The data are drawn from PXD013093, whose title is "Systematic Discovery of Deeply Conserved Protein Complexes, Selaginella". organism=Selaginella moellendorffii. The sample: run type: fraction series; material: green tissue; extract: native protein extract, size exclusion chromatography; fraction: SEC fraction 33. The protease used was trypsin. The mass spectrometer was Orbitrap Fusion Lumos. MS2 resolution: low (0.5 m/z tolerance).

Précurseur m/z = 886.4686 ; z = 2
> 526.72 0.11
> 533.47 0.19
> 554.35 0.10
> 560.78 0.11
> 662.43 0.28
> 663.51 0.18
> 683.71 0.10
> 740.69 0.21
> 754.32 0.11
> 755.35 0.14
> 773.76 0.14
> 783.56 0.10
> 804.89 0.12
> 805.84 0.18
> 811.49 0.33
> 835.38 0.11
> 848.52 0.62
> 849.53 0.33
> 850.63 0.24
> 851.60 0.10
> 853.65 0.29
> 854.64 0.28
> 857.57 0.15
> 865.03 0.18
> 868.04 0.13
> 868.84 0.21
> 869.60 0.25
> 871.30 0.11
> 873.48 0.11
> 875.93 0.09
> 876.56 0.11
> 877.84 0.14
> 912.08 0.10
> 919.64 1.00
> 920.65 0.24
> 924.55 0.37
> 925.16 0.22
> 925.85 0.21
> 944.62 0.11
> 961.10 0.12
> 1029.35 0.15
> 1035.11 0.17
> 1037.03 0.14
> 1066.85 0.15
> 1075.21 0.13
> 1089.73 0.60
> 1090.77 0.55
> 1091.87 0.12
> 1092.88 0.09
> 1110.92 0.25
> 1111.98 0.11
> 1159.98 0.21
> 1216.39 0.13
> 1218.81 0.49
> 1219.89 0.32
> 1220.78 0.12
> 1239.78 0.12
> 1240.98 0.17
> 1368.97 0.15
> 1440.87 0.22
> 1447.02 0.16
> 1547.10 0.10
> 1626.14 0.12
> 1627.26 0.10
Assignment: ILVDIEGLAWEEAWK (99%)
Modified residues: none | Molecular formula: C84H126N18O24 | Theoretical neutral mass: 1770.9192 Da | Mass error: +1.9 ppm | Intensity explained: 49% | Backbone bonds with an ion: 11 of 14 | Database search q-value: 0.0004 | Measured neutral mass: 1770.923 Da
Peak labels:
m/z 533.47: y4
m/z 662.43: y5
m/z 848.52: y6
m/z 919.64: y7
m/z 1089.73: y9
m/z 1218.81: y10
m/z 1447.02: y12
m/z 773.76: y13 2+
m/z 554.35: b5
m/z 683.71: b6
m/z 740.69: b7
m/z 853.65: b8
m/z 924.55: b9
m/z 1110.92: b10
m/z 1239.78: b11
m/z 1368.97: b12
m/z 1626.14: b14
m/z 877.84: prec-H2O 2+
m/z 849.53: y6 M+1
m/z 920.65: y7 M+1
m/z 1111.98: b10 M+1
m/z 1219.89: y10 M+1
m/z 1627.26: b14 M+1